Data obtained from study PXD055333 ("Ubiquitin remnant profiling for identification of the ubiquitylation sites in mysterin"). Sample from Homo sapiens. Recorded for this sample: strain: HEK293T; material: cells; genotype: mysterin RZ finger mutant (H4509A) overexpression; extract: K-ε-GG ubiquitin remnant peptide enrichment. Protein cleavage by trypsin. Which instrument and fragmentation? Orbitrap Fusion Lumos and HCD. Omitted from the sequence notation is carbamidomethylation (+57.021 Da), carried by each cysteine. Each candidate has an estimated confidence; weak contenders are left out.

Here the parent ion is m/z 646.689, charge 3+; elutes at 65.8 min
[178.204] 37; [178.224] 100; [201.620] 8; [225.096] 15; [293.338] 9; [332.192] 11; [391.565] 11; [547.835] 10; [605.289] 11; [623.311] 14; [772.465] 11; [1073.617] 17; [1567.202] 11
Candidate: HSPMVAK(gg)STLDIVLANK
Confidence: high
Bond coverage: 4 of 16
Protein: Ribonucleoside-diphosphate reductase large subunit (RRM1, P23921)
Observed mass: 1937.045 Da
Residues the ladder does not order: H1-S2, P3-K7, S8-L10, D11-L14, A15-K17
Peak identities: 332.192 is y3, 772.465 is y7, 1073.617 is y10, 225.096 is b2, 605.289 is b6-H2O